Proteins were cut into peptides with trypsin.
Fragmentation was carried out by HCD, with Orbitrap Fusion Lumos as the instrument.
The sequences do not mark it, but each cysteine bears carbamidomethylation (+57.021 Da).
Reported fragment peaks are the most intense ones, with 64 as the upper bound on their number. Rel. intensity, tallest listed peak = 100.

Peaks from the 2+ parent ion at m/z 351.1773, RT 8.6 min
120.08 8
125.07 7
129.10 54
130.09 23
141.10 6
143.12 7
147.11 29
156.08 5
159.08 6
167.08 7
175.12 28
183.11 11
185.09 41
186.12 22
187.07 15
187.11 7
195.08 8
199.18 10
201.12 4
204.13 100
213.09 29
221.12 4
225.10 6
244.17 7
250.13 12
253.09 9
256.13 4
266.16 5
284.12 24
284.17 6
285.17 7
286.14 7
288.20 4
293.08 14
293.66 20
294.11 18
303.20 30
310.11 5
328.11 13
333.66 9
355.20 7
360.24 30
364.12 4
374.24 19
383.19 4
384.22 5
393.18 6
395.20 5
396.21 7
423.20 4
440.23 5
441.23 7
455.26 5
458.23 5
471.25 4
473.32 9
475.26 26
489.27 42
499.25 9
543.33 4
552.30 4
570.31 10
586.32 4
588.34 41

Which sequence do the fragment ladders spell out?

The neutral mass calculated from the precursor m/z 351.1773 and charge 2+ is 700.340 Da.

Here is the y series, read from the C-terminus and starting from water plus a proton (19.018):
y1 147.11: +128.09 = K
y2 204.13: +57.02 = G
y3 303.20: +99.07 = V
y4 374.24: +71.04 = A
y5 489.27: +115.03 = D
y6 586.32: +97.05 = P
The last y ion falls 115.03 short of MH+, which corresponds to D

Beginning at a proton (1.007), read the b ions from the N-terminus:
b2 213.09: +212.08 = possibly D + P (order not shown)
b3 328.11: +115.02 = D

The spectrum matches DPDAVGK, whose calculated mass is 700.339 Da.

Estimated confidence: 0.99
Fragment matches:
y2: 204.13
y1-H2O: 129.10
y5: 489.27
a2: 185.09
y3: 303.20
y1: 147.11
b2: 213.09
int PDA: 284.12
y1-NH3: 130.09
y2-H2O: 186.12
y6++: 293.66
y4: 374.24
int DA: 187.07
b3: 328.11
b2-H2O: 195.08
int DAV: 286.14
y2-NH3: 187.11
int DA-CO: 159.08
b3-H2O: 310.11
y5-H2O: 471.25
y6: 586.32
int PDAV: 383.19